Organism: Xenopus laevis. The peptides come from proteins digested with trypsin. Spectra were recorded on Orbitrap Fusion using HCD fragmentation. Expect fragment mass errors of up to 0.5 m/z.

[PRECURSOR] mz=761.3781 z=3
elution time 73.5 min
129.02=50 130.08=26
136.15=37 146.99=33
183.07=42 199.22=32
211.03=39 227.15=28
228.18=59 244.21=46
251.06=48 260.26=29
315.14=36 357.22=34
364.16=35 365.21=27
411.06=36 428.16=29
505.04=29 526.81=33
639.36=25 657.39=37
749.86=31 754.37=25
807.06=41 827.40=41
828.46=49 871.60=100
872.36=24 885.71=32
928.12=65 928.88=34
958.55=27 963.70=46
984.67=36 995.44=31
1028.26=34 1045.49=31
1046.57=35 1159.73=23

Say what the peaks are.
- y1 +K, 146.99
- y2 +I, 260.26
- y5 +DTY, 639.36
- y6 +D, 754.37
- y8 +KL, 995.44
- y13++, 749.86
- y14++ +D, 807.06
- y15++ +E, 871.60
- y16++ +I, 928.12
- y17++ +A, 963.70
- y18++ +E, 1028.26
- b2 +LN, 228.18
- b3 +E, 357.22
- b4 +A, 428.16
- immonium Y, 136.15

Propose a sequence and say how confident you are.
LNEAIEDCTNAIKLDDTYIK (0.99)

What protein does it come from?
DnaJ homolog subfamily C member 7 (dnajc7.L, A0A1L8ERN9), residues 309 to 328; it is shared, with other genes numbering 1.